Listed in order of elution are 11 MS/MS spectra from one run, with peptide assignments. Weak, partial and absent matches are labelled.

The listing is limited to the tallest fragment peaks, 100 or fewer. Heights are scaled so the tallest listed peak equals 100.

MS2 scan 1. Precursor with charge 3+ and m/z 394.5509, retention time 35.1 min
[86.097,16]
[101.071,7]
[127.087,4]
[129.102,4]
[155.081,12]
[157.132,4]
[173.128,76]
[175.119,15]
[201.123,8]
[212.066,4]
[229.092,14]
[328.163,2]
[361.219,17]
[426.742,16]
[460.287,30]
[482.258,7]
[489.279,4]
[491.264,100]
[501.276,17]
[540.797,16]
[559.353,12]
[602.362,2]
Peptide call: TVEAIREHAR (0.85)
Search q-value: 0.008
Order not fixed by the main ion series: A4-A9
Ion assignments: {"86.10": "Imm-L/I", "173.13": "a2", "175.12": "y1", "201.12": "b2", "426.74": "y7++", "482.26": "y8-H2O++", "491.26": "y8++", "540.80": "y9++"}

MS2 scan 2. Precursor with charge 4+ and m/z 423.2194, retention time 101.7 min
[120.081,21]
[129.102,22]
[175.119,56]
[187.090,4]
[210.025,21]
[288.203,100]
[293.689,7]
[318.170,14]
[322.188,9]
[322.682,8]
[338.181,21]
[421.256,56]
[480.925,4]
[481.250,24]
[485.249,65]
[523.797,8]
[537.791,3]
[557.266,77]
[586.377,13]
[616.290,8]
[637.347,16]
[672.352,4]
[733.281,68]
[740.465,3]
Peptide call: LKNQHPDQLMFYR (0.90)
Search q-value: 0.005
Order not fixed by the main ion series: L1-Q8
Ion assignments: {"120.08": "Imm-F", "175.12": "y1", "338.18": "y2", "481.25": "b8++", "485.25": "y3", "537.79": "b9++", "616.29": "y4"}

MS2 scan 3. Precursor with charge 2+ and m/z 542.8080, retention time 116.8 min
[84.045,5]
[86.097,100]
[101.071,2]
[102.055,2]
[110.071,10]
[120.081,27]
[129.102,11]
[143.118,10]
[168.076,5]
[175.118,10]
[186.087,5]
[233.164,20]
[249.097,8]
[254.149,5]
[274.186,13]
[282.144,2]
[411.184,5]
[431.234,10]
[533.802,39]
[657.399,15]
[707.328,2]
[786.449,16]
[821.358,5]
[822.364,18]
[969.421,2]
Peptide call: QGIELLQQR (0.95)
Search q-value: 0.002
Order not fixed by the main ion series: Q1-G2
Ion assignments: {"84.05": "Imm-E-H2O", "86.10": "Imm-L/I", "101.07": "a1", "102.06": "Imm-E", "168.08": "b2-H2O", "175.12": "y1", "186.09": "b2", "282.14": "b3-NH3", "411.18": "b4-NH3", "431.23": "y3", "533.80": "prec-H2O++", "657.40": "y5", "786.45": "y6"}

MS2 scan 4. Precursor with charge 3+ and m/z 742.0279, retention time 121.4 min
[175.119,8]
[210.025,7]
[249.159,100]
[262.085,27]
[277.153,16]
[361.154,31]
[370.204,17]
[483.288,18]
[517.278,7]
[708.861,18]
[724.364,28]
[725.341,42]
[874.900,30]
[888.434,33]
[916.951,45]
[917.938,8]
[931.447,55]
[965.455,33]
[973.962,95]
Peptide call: unknown

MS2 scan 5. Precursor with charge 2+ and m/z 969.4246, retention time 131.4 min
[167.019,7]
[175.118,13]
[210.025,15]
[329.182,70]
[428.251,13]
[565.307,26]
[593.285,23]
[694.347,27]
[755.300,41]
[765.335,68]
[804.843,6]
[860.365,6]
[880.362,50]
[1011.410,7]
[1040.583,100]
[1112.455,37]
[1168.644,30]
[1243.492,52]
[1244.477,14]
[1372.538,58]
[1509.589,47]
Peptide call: (pyro)-QMVSHSQYDNAENLYR (0.60)
Ion assignments: {"175.12": "y1", "565.31": "y4", "694.35": "y5", "1244.48": "b11"}

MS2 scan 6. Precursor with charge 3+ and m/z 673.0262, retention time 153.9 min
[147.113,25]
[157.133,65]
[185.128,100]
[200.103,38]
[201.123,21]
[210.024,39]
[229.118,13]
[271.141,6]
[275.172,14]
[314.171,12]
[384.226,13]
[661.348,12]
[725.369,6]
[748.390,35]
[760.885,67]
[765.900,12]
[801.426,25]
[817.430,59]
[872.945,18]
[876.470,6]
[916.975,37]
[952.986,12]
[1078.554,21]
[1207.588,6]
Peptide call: LAAQLAELEAMKSSGELQK (0.95)
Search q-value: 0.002
Order not fixed by the main ion series: L1-A2, A3-Q4, E7-L8, A10-M11, S14-L17
Ion assignments: {"147.11": "y1", "157.13": "a2", "185.13": "b2", "200.10": "internal AQ", "271.14": "internal AAQ", "275.17": "y2", "314.17": "internal LAE", "384.23": "b4", "661.35": "y6", "725.37": "y13++", "748.39": "y7", "760.89": "y14++", "817.43": "y15++", "872.95": "y16-NH3++", "876.47": "y8", "916.98": "y17++", "1078.55": "y10", "1207.59": "y11"}

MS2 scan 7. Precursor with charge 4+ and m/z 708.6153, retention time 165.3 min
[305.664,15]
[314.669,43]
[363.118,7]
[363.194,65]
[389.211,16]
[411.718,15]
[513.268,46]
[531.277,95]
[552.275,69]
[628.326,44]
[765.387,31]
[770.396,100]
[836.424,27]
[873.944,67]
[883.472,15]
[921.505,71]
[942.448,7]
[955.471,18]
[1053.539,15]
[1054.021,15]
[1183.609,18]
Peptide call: KAETTPPPVYPESHLSFLANVYNQK isolated at M+1 (0.90)
Order not fixed by the main ion series: K1-T5, P11-L15, S16-L18, N20-V21, N23-K25
Ion assignments: {"305.66": "b6-H2O++", "314.67": "b6++", "363.19": "b7++", "389.21": "y3", "411.72": "b8++", "513.27": "b5-H2O", "531.28": "b5", "552.28": "y4", "628.33": "b6", "765.39": "y6", "836.42": "y7", "873.94": "y15++", "921.51": "b9", "955.47": "y16++", "1053.54": "y18++", "1183.61": "y10"}

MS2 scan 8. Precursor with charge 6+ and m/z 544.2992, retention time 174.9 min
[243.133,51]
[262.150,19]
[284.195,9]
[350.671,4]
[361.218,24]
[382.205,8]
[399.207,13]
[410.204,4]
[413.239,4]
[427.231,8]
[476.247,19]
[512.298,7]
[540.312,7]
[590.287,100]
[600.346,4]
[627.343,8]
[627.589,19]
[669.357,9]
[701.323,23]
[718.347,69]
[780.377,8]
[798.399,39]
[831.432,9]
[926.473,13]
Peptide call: none found

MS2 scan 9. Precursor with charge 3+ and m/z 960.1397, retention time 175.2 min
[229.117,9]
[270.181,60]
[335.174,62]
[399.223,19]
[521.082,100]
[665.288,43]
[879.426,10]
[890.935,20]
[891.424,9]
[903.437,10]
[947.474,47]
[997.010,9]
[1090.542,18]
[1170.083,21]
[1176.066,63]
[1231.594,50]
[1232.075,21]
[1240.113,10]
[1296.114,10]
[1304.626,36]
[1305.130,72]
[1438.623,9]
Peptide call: no reliable match

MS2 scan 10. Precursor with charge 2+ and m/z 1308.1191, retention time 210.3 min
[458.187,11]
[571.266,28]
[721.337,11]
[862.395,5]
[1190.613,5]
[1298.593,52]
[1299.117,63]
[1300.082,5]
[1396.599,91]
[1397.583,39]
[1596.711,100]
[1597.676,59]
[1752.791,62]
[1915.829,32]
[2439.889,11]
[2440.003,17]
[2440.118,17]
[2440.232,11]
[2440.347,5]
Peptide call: not identified

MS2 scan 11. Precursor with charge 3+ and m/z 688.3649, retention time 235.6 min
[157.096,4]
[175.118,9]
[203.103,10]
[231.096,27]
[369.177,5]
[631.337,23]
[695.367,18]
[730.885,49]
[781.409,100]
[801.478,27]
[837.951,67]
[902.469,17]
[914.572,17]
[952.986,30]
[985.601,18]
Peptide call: unidentified

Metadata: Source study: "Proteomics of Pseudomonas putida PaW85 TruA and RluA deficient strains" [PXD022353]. Source species: Pseudomonas putida KT2440. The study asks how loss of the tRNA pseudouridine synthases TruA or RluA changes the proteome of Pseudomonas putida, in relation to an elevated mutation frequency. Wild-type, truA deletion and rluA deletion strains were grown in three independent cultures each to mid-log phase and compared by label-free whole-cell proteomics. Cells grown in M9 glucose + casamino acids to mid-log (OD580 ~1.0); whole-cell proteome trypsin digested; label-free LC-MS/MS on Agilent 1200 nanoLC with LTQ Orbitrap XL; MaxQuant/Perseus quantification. Recorded for this sample: strain: PaW85 (KT2440 isogenic); material: whole cells; genotype: truA deletion; medium: M9 glucose + casamino acids; time: mid-log phase. The peptides result from digestion with trypsin. Data acquired on LTQ Orbitrap XL.